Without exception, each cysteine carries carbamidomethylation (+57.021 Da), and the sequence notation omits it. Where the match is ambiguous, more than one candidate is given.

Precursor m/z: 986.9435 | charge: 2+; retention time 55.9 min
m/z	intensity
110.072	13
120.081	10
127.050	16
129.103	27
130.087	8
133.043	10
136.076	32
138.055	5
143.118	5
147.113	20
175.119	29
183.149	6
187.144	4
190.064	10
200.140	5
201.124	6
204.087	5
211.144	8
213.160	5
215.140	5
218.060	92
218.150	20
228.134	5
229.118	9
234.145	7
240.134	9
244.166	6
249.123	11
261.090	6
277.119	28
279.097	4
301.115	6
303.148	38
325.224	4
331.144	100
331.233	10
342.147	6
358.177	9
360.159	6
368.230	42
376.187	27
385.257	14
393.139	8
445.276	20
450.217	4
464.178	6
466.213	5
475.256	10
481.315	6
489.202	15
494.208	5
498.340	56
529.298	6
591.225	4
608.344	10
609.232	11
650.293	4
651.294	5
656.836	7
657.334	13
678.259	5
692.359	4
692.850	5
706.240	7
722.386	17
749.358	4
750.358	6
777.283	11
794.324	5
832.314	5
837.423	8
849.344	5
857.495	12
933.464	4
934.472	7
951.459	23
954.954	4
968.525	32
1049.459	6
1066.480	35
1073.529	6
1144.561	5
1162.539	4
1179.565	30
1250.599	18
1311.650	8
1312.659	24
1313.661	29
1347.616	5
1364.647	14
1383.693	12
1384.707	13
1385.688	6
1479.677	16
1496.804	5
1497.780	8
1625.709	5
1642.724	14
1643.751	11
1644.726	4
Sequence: CGIYDNALDNDNYNLAK (99%)
Modifications: only the fixed ones
Monoisotopic mass: 1971.8633 Da
Precursor mass error: +4.7 ppm
Protein match: Glycogen debranching enzyme (AGL, P35573)
Residues: 1425-1441
Precursor neutral mass: 1971.872 Da
Residues whose order the peaks leave open: C1-G2
Annotated peaks: 331.144 [b3+], 218.060 [b2+], 303.148 [a3+], 1066.480 [y9+], 136.076 [imm. Y], 1179.565 [y10+], 129.103 [y1-H2O+], 951.459 [y8+], 218.150 [y2+], 147.113 [y1+], 445.276 [y4+], 1250.599 [y11+], 722.386 [y6+], 1479.677 [y13+], 1642.724 [y14+], 1364.647 [y12+], 777.283 [b7-NH3+], 609.232 [b5+], 331.233 [y3+], 190.064 [a2+], 133.043 [a1+], 608.344 [y5+], 229.118 [internal LD], 130.087 [y1-NH3+], 837.423 [y7+], 393.139 [internal YDN], 201.124 [y2-NH3+], 301.115 [internal DNA], 1049.459 [y9-NH3+], 464.178 [internal YDNA], 200.140 [y2-H2O+], 494.208 [b4+], 466.213 [a4+], 1347.616 [y12-NH3+], 794.324 [b7+], 228.134 [internal NL], 1625.709 [y14-NH3+], 591.225 [b5-H2O+], 279.097 [internal YD], 1162.539 [y10-NH3+]
Likely co-fragmented peptide: EFVVIAPAAHSDAVLSESK/2 at m/z 985.52, with 234.145 [y2+], 277.119 [b2+], 376.187 [b3+], 450.217 [y4+], 475.256 [b4+], 1311.650 [y13+]

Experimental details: Organism: Homo sapiens. The sample: material: liver tissue; method: LC-MS/MS, Q Exactive HF. MS/MS fragmentation: HCD.